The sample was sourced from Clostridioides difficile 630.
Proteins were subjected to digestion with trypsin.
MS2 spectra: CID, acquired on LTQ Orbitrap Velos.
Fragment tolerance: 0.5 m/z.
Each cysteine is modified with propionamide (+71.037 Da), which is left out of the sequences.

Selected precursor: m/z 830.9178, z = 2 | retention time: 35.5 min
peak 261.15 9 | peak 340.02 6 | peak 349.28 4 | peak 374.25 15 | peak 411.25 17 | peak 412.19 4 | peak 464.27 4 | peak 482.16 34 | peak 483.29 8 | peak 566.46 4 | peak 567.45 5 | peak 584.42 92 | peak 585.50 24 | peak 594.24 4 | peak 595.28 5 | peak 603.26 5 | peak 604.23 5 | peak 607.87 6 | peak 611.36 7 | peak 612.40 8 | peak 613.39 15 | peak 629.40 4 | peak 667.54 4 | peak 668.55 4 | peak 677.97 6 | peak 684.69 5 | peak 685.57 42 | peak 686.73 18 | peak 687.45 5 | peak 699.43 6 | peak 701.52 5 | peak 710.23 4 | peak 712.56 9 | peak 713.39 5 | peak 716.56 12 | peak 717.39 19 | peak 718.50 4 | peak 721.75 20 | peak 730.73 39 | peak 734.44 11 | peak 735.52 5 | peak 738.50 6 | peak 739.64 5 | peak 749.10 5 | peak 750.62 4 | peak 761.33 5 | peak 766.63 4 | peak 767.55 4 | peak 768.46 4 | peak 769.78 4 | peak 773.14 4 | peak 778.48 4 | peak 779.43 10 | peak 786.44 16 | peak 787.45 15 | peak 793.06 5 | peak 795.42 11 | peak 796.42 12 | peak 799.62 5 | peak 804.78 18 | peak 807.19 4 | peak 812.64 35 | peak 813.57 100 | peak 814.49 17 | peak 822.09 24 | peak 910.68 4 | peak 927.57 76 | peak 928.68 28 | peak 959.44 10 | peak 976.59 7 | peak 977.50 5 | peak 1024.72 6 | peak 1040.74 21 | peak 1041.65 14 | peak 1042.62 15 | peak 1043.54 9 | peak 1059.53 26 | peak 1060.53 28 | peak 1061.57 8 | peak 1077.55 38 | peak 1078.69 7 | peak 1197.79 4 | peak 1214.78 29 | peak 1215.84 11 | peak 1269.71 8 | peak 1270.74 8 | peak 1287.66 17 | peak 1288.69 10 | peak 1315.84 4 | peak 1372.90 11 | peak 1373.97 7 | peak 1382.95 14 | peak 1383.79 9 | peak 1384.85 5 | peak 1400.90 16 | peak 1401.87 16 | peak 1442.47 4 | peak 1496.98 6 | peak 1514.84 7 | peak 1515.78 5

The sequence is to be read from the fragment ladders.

The uncharged mass of the precursor at m/z 830.9178 (2+) is 1659.821 Da.

The y ladder begins at 19.018 (water plus a proton) and is read from the C-terminus:
y 374.25: +355.23 = a gap (residues unknown)
y 584.42: +210.17 = a gap that fits L/I + P (order open)
y 685.57: +101.15 = T
y 813.57: +128.00 = K/Q
y 927.57: +114.00 = N
y 1040.74: +113.17 = L/I
y 1214.78: +174.04 = C(+71.04)
y 1315.84: +101.06 = T
y 1372.90: +57.06 = G
MH+ exceeds the last y ion by 287.93, corresponding to a gap that fits C(+71.04) + N (order open)

From the N-terminus, the b series, with one proton (1.007) as its origin:
b 734.44: +733.43 = a gap (residues unknown)
b 976.59: +242.15 = a gap that fits E + L/I, or K/Q + N (order open)
b 1077.55: +100.96 = T
b 1287.66: +210.11 = a gap that fits L/I + P (order open)
b 1400.90: +113.24 = L/I
b 1514.84: +113.94 = N
From the last b ion to the whole peptide (MH+ - H2O): 127.98 = K/Q

Sequence with mass gaps: {287.93}GTCLN(K/Q)T{210.11}LN(K/Q). Read L as L or I.

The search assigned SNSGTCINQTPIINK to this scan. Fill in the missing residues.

- SNS: calculated 288.107, observed 287.93
- PI: calculated 210.137, observed 210.11
Whole peptide: calculated 1659.825 Da, measured 1659.821.

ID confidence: confident, 99%
What each peak is:
  813.57 y7
  584.42 y5
  927.57 y8
  685.57 y6
  730.73 y13^2+
  1077.55 b10
  1214.78 y10
  928.68 y8 M+1
  1060.53 b10-NH3
  1059.53 b10-H2O
  585.50 y5 M+1
  822.09 precursor-H2O^2+
  1040.74 y9
  717.39 b7-NH3
  686.73 y6 M+1
  814.49 y7 M+1
  1287.66 b12
  1401.87 b13 M+1
  1400.90 b13
  374.25 y3
  1041.65 y9 M+1
  1215.84 y10 M+1
  734.44 b7
  1372.90 y12
  959.44 b9-NH3
  1288.69 b12 M+1
  261.15 a3 or y2
  1061.57 b10-NH3 M+1
  1270.74 b12-NH3
  1269.71 b12-H2O
  976.59 b9
  1373.97 y12 M+1
  1078.69 b10 M+1
  1514.84 b14
  607.87 y10^2+
  977.50 b9 M+1
  567.45 y5-NH3
  1515.78 b14 M+1
  603.26 b6-H2O
  735.52 b7 M+1
  718.50 b7-NH3 M+1
  566.46 y5-H2O
  668.55 y6-NH3
  667.54 y6-H2O
  1315.84 y11
  1197.79 y10-NH3